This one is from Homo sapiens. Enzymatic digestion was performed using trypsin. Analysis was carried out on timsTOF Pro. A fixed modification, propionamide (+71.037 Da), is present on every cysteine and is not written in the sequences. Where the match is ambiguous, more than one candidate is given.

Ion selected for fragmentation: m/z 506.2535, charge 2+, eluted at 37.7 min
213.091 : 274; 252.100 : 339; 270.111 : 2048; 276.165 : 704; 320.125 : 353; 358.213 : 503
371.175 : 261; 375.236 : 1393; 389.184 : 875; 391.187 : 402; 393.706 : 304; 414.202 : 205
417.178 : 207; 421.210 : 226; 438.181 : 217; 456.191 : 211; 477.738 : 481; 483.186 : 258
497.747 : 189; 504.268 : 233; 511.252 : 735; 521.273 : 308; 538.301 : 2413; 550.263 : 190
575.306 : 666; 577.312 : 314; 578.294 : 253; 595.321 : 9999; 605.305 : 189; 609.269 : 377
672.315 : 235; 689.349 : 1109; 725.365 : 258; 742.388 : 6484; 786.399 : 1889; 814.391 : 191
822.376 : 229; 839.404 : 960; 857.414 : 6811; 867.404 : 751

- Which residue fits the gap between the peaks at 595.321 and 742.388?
  Gap 147.067: phenylalanine (F), residue mass 147.068.

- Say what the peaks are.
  [(252.10, "b3-H2O+"), (270.11, "b3+"), (276.17, "y2+"), (320.13, "internal DFG"), (358.21, "y3-NH3+"), (375.24, "y3+"), (389.18, "a4+"), (417.18, "b4+"), (421.21, "internal GYVT"), (456.19, "b5-H2O+"), (477.74, "y8++"), (483.19, "internal DFGY"), (521.27, "y4-NH3+"), (538.30, "y4+"), (577.31, "y5-H2O+"), (578.29, "y5-NH3+"), (595.32, "y5+"), (725.37, "y6-NH3+"), (742.39, "y6+"), (839.40, "y7-H2O+"), (857.41, "y7+")]

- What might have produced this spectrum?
  GPDFGYVTR
Probability correct: 99%